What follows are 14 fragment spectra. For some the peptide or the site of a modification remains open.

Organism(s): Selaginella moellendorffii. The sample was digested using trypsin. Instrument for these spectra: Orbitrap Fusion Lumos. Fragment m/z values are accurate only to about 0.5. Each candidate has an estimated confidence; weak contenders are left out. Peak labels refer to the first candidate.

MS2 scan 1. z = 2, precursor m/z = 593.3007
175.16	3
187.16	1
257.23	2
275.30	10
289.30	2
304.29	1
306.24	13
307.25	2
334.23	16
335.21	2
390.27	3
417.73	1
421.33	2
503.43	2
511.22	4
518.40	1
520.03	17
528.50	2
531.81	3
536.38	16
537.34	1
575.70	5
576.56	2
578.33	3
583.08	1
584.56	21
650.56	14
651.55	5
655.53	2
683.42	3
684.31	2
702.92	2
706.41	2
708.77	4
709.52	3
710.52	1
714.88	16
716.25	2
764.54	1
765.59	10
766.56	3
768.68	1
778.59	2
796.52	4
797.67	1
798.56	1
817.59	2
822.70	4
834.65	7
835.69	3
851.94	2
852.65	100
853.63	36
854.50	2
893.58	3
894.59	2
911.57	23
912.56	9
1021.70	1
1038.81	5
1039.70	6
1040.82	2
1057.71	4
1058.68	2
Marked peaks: [(275.30, "y2"), (306.24, "a2"), (334.23, "b2"), (390.27, "y3"), (503.43, "y4"), (520.03, "y8++"), (536.38, "b4"), (537.34, "b4 M+1"), (584.56, "p-H2O++"), (650.56, "y5"), (651.55, "y5 M+1"), (683.42, "b5"), (765.59, "y6"), (766.56, "y6 M+1"), (796.52, "b6"), (797.67, "b6 M+1"), (834.65, "y7-H2O"), (835.69, "y7-H2O M+1"), (852.65, "y7"), (853.63, "y7 M+1"), (893.58, "b7-H2O"), (894.59, "b7-H2O M+1"), (911.57, "b7"), (912.56, "b7 M+1"), (1038.81, "y8"), (1039.70, "b8"), (1040.82, "b8 M+1")]
Assignment: FWSDFIDKK
Confidence in the match: firm, 99%
Calculated monoisotopic mass: 1184.5866 Da
Explained intensity: 78%
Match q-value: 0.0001

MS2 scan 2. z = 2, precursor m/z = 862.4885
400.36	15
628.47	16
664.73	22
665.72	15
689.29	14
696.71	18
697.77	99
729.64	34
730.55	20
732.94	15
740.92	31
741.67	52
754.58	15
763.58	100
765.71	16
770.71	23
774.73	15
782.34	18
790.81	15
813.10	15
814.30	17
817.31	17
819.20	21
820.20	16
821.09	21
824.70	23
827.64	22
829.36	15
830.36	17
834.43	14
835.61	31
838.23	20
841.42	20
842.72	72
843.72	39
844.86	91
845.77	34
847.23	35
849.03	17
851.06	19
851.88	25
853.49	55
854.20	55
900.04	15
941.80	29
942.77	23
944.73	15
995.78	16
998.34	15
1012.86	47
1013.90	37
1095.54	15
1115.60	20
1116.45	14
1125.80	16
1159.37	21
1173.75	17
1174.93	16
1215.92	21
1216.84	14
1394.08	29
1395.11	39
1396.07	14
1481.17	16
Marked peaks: [(400.36, "y3 or a5"), (628.47, "y5"), (697.77, "y13++"), (729.64, "y6"), (730.55, "y6 M+1"), (740.92, "y14++ or b15++"), (790.81, "y15++"), (824.70, "y7-H2O"), (834.43, "y16++"), (842.72, "y7"), (843.72, "y7 M+1"), (853.49, "p-H2O++"), (941.80, "y8"), (995.78, "b11 or y9-NH3"), (1012.86, "y9"), (1013.90, "y9 M+1"), (1125.80, "y10"), (1394.08, "y13")]
Assignment: GSVSPNGLAVLTLDRPK
Confidence in the match: firm, 99%
Calculated monoisotopic mass: 1722.9628 Da
Explained intensity: 35%
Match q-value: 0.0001

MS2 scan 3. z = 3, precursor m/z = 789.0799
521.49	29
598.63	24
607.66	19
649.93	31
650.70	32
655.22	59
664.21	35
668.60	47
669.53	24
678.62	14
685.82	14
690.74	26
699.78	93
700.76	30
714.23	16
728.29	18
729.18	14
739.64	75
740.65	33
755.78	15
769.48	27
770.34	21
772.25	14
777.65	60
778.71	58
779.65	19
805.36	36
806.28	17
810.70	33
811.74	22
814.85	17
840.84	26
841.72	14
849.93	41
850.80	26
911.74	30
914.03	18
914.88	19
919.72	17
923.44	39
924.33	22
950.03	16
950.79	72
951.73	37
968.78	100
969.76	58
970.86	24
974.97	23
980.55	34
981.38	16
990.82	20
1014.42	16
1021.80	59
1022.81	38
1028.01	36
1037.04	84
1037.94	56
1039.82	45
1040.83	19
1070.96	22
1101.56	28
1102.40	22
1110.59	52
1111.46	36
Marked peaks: [(521.49, "y4"), (598.63, "b12-H2O++"), (607.66, "b12++"), (664.21, "b13++"), (668.60, "y5"), (669.53, "y5 M+1"), (690.74, "b14-H2O++"), (699.78, "b14++"), (728.29, "b15++"), (739.64, "y6"), (740.65, "y6 M+1"), (810.70, "y7"), (811.74, "y7 M+1"), (849.93, "b18++"), (911.74, "y8"), (919.72, "y18++"), (923.44, "b19++"), (968.78, "y9"), (969.76, "y9 M+1"), (1039.82, "y10"), (1040.83, "y10 M+1")]
Assignment: FVSGHDLVVDGSLAGTAAFNIFK
Confidence in the match: firm, 99%
Calculated monoisotopic mass: 2364.2114 Da
Explained intensity: 39%
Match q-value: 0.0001
Protein: Uncharacterized protein (SELMODRAFT_88869, D8R9B0)
Species: Selaginella moellendorffii

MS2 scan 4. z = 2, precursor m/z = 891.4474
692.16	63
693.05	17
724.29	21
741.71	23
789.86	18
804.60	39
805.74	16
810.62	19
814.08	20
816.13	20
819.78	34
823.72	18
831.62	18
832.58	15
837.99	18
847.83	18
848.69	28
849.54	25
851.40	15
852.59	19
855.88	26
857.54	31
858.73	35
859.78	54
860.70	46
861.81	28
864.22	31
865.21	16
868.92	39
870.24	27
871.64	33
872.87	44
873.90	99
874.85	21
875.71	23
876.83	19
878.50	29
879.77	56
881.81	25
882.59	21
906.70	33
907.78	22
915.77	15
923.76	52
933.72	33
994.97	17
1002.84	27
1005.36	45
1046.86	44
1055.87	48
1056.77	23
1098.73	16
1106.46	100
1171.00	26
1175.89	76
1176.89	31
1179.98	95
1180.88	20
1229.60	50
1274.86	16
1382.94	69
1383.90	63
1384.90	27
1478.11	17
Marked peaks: [(804.60, "y8"), (805.74, "y8 M+1"), (831.62, "b7-H2O"), (915.77, "y9-H2O"), (933.72, "y9"), (1046.86, "y10"), (1175.89, "y11"), (1176.89, "y11 M+1"), (1274.86, "y12"), (1478.11, "b13")]
Assignment: TYNEVELEDGTIIASK
Confidence in the match: good, 90%
Calculated monoisotopic mass: 1780.8731 Da
Explained intensity: 14%
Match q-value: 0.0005

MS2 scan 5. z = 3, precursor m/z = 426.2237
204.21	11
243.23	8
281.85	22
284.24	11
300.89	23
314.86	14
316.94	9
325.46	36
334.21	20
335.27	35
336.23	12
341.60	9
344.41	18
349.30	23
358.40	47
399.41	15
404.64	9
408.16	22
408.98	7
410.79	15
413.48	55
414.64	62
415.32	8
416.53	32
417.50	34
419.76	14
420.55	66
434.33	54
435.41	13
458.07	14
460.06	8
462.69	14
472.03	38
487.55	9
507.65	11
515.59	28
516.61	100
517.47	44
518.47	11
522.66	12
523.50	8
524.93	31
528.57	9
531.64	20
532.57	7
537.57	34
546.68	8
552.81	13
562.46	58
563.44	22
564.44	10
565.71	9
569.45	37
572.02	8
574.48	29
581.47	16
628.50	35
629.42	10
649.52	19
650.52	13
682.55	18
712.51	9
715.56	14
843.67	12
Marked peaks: [(204.21, "y2"), (284.24, "b3-NH3"), (314.86, "b6++"), (325.46, "y6++"), (335.27, "y3"), (358.40, "b7++"), (413.48, "b8-H2O++"), (420.55, "p-H2O+++"), (434.33, "y4"), (435.41, "y4 M+1"), (472.03, "b9++"), (537.57, "b10++"), (562.46, "y5"), (563.44, "y5 M+1"), (628.50, "b6"), (629.42, "b6 M+1"), (649.52, "y6"), (715.56, "b7"), (843.67, "b8")]
Assignment: GDKVDLSQVMGK
Confidence in the match: firm, 99%
Calculated monoisotopic mass: 1275.6493 Da
Explained intensity: 41%
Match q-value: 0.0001

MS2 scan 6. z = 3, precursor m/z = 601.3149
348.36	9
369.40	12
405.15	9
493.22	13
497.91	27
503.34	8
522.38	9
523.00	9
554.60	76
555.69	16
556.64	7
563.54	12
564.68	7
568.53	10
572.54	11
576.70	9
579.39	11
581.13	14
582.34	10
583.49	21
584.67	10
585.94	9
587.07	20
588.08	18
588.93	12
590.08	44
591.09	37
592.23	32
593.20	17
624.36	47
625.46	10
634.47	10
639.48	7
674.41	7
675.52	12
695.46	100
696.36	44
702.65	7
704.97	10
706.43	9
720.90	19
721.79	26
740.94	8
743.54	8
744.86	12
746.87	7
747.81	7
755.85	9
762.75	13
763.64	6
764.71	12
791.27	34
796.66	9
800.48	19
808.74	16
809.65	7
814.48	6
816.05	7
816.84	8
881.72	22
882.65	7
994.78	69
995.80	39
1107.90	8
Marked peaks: [(348.36, "y7++"), (405.15, "y8++"), (497.91, "b9++"), (554.60, "b10++"), (568.53, "b5 or y11++"), (581.13, "b11-H2O++"), (590.08, "b11++"), (624.36, "y6"), (625.46, "y6 M+1"), (695.46, "y7"), (696.36, "y7 M+1"), (746.87, "y14++"), (764.71, "b14++"), (791.27, "b15-H2O++"), (808.74, "y8"), (809.65, "y8 M+1"), (881.72, "b8"), (882.65, "b8 M+1"), (994.78, "b9"), (995.80, "b9 M+1"), (1107.90, "b10")]
Assignment: VPLEEVVDLIADM[+15.9949]SAGK
Confidence in the match: good, 90%
Calculated monoisotopic mass: 1800.9179 Da
Explained intensity: 54%
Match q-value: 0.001

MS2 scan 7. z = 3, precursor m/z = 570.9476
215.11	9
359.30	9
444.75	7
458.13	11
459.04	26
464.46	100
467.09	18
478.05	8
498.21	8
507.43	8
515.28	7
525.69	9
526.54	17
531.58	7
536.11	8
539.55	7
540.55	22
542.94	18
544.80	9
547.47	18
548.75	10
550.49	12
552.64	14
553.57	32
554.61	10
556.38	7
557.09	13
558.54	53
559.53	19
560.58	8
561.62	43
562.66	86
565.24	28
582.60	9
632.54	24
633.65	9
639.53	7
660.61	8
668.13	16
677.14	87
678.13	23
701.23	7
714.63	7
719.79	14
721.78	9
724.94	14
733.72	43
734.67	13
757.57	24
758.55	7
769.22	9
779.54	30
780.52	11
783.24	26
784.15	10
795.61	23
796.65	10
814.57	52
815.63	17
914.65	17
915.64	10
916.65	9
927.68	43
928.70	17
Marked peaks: [(359.30, "y3"), (459.04, "b7++"), (467.09, "y8++"), (531.58, "b8-H2O++"), (540.55, "b8++"), (561.62, "y5"), (565.24, "p-H2O+++"), (632.54, "y6"), (633.65, "y6 M+1"), (668.13, "b11-H2O++"), (677.14, "b11++"), (733.72, "b12++"), (779.54, "b6"), (780.52, "b6 M+1"), (783.24, "b13++"), (795.61, "y7"), (796.65, "y7 M+1")]
Assignment: RVNYMDHYASDLVK
Confidence in the match: firm, 99%
Calculated monoisotopic mass: 1709.8195 Da
Explained intensity: 34%
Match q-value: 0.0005

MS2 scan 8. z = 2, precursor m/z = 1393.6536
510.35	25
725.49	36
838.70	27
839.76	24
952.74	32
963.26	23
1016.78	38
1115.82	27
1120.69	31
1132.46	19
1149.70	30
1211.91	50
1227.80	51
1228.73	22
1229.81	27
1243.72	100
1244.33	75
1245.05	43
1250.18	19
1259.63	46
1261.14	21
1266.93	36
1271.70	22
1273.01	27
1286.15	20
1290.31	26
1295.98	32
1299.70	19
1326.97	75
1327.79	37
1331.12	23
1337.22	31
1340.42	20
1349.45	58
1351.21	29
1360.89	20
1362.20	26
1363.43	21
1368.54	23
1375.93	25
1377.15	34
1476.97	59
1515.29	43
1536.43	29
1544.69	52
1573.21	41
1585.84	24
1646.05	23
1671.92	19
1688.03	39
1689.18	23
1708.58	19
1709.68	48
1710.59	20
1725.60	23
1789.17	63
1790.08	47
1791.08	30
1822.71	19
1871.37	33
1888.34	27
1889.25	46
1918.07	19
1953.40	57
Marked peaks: [(510.35, "y4"), (725.49, "y6"), (838.70, "y7"), (1227.80, "y10"), (1228.73, "y10 M+1"), (1243.72, "y22++"), (1326.97, "y11"), (1327.79, "y11 M+1"), (1573.21, "y13"), (1671.92, "b15-NH3"), (1688.03, "y14"), (1689.18, "y14 M+1"), (1789.17, "y15"), (1790.08, "y15 M+1"), (1888.34, "y16")]
Assignment: WNPSTLAEVTDDMVEM[+15.9949]ILNTYTAR
Confidence in the match: good, 90%
Calculated monoisotopic mass: 2785.2939 Da
Explained intensity: 29%
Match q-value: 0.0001

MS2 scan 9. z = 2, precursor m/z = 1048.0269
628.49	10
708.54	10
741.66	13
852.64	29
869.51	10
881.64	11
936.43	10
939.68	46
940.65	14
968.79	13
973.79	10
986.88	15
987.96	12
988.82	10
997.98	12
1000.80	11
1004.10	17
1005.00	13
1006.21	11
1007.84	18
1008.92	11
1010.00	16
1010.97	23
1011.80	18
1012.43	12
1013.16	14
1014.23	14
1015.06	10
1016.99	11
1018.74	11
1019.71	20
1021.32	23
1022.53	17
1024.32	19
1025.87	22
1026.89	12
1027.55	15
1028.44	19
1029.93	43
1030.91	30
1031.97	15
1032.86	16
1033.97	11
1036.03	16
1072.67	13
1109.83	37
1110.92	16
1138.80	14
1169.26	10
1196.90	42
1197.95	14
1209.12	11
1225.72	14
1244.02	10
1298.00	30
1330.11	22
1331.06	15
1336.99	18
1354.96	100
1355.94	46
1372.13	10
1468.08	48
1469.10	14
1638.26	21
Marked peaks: [(628.49, "b6"), (708.54, "y5"), (741.66, "b7"), (852.64, "y7"), (881.64, "b9-H2O"), (939.68, "y8"), (940.65, "y8 M+1"), (968.79, "b10-H2O"), (986.88, "b10"), (1025.87, "b11-H2O"), (1026.89, "b11-H2O M+1"), (1109.83, "y10"), (1110.92, "y10 M+1"), (1138.80, "b12-H2O"), (1196.90, "y11"), (1197.95, "y11 M+1"), (1244.02, "b13"), (1298.00, "y12"), (1354.96, "y13"), (1355.94, "y13 M+1"), (1468.08, "y14"), (1469.10, "y14 M+1"), (1638.26, "y16")]
Assignment: WGDVGLLGTSGLSGSYIEQR
Confidence in the match: good, 90%
Calculated monoisotopic mass: 2094.0382 Da
Explained intensity: 48%
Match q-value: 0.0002

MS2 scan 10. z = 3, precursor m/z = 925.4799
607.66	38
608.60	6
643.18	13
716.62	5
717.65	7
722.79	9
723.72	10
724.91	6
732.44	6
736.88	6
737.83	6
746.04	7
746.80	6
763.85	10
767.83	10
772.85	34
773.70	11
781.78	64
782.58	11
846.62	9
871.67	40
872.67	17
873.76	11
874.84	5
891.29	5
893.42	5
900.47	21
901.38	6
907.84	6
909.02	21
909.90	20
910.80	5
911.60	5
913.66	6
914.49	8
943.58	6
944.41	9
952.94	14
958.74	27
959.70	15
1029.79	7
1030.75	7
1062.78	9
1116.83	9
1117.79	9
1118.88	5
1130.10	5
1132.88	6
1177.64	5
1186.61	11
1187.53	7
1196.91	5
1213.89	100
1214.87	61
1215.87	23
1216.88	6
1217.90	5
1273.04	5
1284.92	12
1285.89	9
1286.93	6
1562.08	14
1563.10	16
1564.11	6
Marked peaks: [(607.66, "y13++"), (643.18, "y14++"), (717.65, "y7"), (746.04, "b14++"), (772.85, "b15-H2O++"), (781.78, "b15++"), (871.67, "y9"), (909.02, "b18++"), (913.66, "b9-NH3"), (952.94, "b19++"), (958.74, "y10"), (959.70, "y10 M+1"), (1116.83, "y12"), (1186.61, "b24++"), (1196.91, "y13-NH3"), (1213.89, "y13"), (1217.90, "b12"), (1284.92, "y14"), (1285.89, "y14 M+1"), (1562.08, "b15"), (1563.10, "b15 M+1")]
Assignment: IQQAHPVGVTSVSWAPSASPGSLLGDGR
Confidence in the match: good, 90%
Calculated monoisotopic mass: 2773.4147 Da
Explained intensity: 53%
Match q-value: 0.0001

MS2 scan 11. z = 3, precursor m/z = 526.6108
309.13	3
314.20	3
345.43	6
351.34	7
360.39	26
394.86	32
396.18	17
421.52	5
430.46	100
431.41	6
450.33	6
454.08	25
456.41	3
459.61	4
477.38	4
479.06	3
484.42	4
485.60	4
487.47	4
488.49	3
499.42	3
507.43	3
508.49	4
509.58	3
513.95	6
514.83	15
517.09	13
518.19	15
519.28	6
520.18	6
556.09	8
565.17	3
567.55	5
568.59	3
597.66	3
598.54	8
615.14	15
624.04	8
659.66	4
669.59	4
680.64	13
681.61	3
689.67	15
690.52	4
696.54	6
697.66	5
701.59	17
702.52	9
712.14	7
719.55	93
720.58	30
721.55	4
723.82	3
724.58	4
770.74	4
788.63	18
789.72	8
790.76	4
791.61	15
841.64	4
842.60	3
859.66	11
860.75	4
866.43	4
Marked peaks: [(360.39, "y6++"), (394.86, "b7++"), (396.18, "y7++"), (430.46, "b8++"), (450.33, "y3"), (615.14, "y11-H2O++"), (624.04, "y11++"), (680.64, "y12-H2O++"), (689.67, "y12++ or b6"), (701.59, "y6-H2O"), (719.55, "y6"), (720.58, "y6 M+1"), (788.63, "b7"), (789.72, "b7 M+1"), (859.66, "b8"), (860.75, "b8 M+1")]
Assignment: ISMPIM[+15.9949]VAPTAFQR
Confidence in the match: fair, 80%
Also possible: ISM[+15.9949]PIMVAPTAFQR (speculative, 5%)
The fragments leave the site open.
Protein: (S)-2-hydroxy-acid oxidase (SELMODRAFT_266585, D8QNN2)
Species: Selaginella moellendorffii

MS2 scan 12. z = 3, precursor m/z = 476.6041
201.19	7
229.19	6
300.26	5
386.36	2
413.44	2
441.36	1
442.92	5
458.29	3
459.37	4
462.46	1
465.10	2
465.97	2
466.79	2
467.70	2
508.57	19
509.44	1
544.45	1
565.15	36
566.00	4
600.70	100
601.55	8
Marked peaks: [(201.19, "a2"), (229.19, "b2"), (300.26, "b3"), (413.44, "b4"), (442.92, "y7++"), (458.29, "b8++"), (508.57, "y8++"), (565.15, "y9++"), (600.70, "y10++")]
Assignment: DLALMLEELKPR
Confidence in the match: good, 90%
Calculated monoisotopic mass: 1426.7854 Da
Explained intensity: 86%
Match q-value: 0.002

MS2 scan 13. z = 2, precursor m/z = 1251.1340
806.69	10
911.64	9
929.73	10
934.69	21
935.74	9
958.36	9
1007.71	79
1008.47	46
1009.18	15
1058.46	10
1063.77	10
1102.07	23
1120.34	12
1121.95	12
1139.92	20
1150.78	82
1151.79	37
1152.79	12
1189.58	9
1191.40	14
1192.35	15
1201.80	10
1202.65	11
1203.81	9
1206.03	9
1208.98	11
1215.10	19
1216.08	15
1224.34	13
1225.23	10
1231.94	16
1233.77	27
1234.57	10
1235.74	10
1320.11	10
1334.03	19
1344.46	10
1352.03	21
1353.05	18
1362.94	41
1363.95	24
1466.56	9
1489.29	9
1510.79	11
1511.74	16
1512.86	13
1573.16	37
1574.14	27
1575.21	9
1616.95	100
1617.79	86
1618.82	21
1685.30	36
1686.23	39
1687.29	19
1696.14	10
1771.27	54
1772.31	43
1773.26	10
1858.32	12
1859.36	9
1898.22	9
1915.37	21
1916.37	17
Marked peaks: [(806.69, "y7"), (911.64, "b10-H2O"), (929.73, "b10"), (934.69, "y9"), (935.74, "y9 M+1"), (958.36, "y19++"), (1058.46, "y21++"), (1063.77, "y10"), (1121.95, "b12-H2O"), (1139.92, "b12"), (1150.78, "y11"), (1151.79, "y11 M+1"), (1334.03, "b14-H2O"), (1352.03, "b14"), (1353.05, "b14 M+1"), (1362.94, "y13"), (1363.95, "y13 M+1"), (1573.16, "y15"), (1574.14, "y15 M+1"), (1696.14, "b18"), (1771.27, "y17"), (1772.31, "y17 M+1"), (1858.32, "y18"), (1859.36, "y18 M+1"), (1898.22, "y19-NH3"), (1915.37, "y19"), (1916.37, "y19 M+1")]
Assignment: DAISSLGSPTPILVSEGANTMDIGR
Confidence in the match: good, 90%
Calculated monoisotopic mass: 2500.2479 Da
Explained intensity: 43%
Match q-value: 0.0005
Protein: 2-hydroxyacyl-CoA lyase (SELMODRAFT_178690, D8SCU7)
Species: Selaginella moellendorffii

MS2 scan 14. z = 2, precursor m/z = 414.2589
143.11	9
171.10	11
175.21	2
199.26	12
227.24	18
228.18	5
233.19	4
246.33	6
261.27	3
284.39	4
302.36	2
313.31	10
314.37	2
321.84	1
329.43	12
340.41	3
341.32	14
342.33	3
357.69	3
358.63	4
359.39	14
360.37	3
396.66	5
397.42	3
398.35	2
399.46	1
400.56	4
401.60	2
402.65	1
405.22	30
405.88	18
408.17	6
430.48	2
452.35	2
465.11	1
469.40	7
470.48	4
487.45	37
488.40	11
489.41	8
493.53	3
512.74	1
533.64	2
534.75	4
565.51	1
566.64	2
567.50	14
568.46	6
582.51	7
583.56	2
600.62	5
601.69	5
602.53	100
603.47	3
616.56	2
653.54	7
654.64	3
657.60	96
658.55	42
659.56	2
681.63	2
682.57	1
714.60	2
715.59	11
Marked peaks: [(143.11, "a2"), (171.10, "b2"), (175.21, "y1"), (246.33, "y2"), (329.43, "y6++"), (341.32, "b4 or y3-H2O"), (359.39, "y3"), (360.37, "y3 M+1"), (405.22, "p-H2O++"), (452.35, "b5-NH3"), (469.40, "b5"), (487.45, "y4"), (488.40, "y4 M+1"), (582.51, "b6"), (653.54, "b7"), (654.64, "b7 M+1"), (657.60, "y6"), (658.55, "y6 M+1")]
Assignment: GIGLQLAR
Confidence in the match: firm, 99%
Calculated monoisotopic mass: 826.5025 Da
Explained intensity: 51%
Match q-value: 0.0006